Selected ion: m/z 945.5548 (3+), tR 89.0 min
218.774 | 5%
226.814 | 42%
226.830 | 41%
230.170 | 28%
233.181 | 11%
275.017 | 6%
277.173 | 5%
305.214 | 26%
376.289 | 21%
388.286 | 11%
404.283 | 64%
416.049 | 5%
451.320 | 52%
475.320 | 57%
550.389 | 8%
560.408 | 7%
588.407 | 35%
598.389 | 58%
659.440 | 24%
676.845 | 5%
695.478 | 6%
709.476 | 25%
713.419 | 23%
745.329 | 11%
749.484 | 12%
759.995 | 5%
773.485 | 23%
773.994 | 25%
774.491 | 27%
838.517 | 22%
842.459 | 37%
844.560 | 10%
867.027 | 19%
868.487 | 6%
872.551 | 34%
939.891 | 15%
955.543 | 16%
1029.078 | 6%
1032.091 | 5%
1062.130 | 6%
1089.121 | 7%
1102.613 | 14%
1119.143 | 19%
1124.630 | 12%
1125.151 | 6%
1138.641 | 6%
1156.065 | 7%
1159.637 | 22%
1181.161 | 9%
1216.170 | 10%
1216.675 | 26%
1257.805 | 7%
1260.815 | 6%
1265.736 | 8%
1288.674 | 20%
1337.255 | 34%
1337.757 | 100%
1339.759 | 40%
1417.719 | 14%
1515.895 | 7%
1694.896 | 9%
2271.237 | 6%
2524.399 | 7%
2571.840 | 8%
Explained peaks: {"y_1": 451.320, "y_2": 598.389, "y_3": 713.419, "y_4": 842.459, "y_5": 955.543, "y_6": 1102.613, "y_7": 1159.637, "y_8": 1288.674, "y_9": 1417.719, "b_1": 404.283, "b_2": 475.320, "b_3": 588.407, "b_4": 659.440, "b_5": 773.485, "b_6": 872.551, "b_8++": 709.476, "b_9++": 773.994, "b_10++": 838.517, "b_11++": 867.027, "b_15++": 1119.143, "a_1": 376.289, "a_3": 560.408, "a_6": 844.560, "intact tag": 305.214, "b_9++ 13C": 774.491}
Match: (+304.21)-VAIANVLK(+304.21)EEGFIEDFK(+304.21)
Estimated probability: 99%
Elemental formula: C113[13C]21H215N23[15N]6O36
Intensity explained: 56%
Bond coverage: 15 of 16
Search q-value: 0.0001

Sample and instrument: enzyme=trypsin. MS instrument: Orbitrap Fusion Lumos.